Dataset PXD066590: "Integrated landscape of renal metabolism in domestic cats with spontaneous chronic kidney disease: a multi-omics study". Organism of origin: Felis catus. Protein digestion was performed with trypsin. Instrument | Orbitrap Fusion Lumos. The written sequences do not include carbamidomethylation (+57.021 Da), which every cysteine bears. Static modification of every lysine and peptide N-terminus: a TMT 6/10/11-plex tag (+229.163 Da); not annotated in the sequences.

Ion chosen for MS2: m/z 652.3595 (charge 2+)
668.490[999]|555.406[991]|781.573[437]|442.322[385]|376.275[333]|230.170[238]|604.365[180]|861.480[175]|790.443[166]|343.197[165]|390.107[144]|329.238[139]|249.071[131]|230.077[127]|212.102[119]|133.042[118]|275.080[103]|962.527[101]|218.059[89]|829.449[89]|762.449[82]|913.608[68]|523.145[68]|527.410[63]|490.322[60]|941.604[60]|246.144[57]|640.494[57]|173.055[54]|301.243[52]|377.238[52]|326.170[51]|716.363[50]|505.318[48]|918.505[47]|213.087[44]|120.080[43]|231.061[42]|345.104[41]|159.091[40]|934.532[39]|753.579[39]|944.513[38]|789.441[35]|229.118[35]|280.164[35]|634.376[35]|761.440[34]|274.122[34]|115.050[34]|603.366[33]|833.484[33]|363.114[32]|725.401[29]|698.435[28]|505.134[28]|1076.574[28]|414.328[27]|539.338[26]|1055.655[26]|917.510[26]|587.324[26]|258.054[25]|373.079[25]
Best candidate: VLLILCGGDD (prob. 0.99)
Modified residues: only the fixed ones | Elemental formula: C54[13C]4H99N12[15N]O18S | Calculated monoisotopic mass: 1302.7056 Da | Cleavages seen: 7 of 9 | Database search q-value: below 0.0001 | From protein: Annexin (ANXA5, A0ABI7ZFW7) | Residues: 331-340
Annotated peaks:
internal GG 115.050
C(cam) immonium 133.042
internal GD 173.055
internal CG 218.059
internal GGD 230.077
intact tag 230.170
y2-H2O 231.061
y2 249.071
internal LC 274.122
internal CGG 275.080
a1 301.243
b1 329.238
y4-H2O 345.104
y4 363.114
internal CGGD 390.107
a2 414.328
b2 442.322
y5-H2O 505.134
y5 523.145
a3 527.410
b3 555.406
a4 640.494
b4 668.490
a5 753.579
b5 781.573
a6 913.608
b6 941.604
b8 1055.655